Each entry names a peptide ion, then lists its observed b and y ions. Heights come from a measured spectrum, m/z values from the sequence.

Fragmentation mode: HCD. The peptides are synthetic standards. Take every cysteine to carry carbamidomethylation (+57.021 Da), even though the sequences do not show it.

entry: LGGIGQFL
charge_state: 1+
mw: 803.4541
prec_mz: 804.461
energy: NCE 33
Peak,质荷比,相对强度 %,归属
1,132.102,17,y1
2,171.113,27,b2
3,228.134,85,b3
4,279.170,100,y2
5,341.218,34,b4
6,398.240,15,b5
7,407.229,19,y3
8,464.250,16,y4
9,526.298,42,b6
10,673.367,29,b7
11,691.377,7,y7
//

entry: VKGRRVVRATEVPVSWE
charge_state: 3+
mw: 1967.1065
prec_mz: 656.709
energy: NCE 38
Peak,质荷比,相对强度 %,归属
1,148.060,61,y1
2,228.171,5,b2
3,299.201,5,b5++
4,334.140,55,y2
5,421.172,9,y3
6,441.293,11,b4
7,476.320,9,b8++
8,511.838,2,b9++
9,562.362,5,b10++
10,617.293,7,y5
11,626.883,100,b11++
12,676.418,89,b12++
13,724.944,41,b13++
14,774.478,68,b14++
15,817.994,25,b15++
16,911.034,7,b16++
//

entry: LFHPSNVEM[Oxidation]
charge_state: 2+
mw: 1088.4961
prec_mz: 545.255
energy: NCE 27
Peak,质荷比,相对强度 %,归属
1,166.053,100,y1
2,295.096,19,y2
3,394.164,3,y3
4,398.219,42,b3
5,462.732,3,b8++
6,582.303,2,b5
7,692.292,7,y6
8,696.346,22,b6
9,795.415,63,b7
10,829.351,2,y7
11,924.457,83,b8
//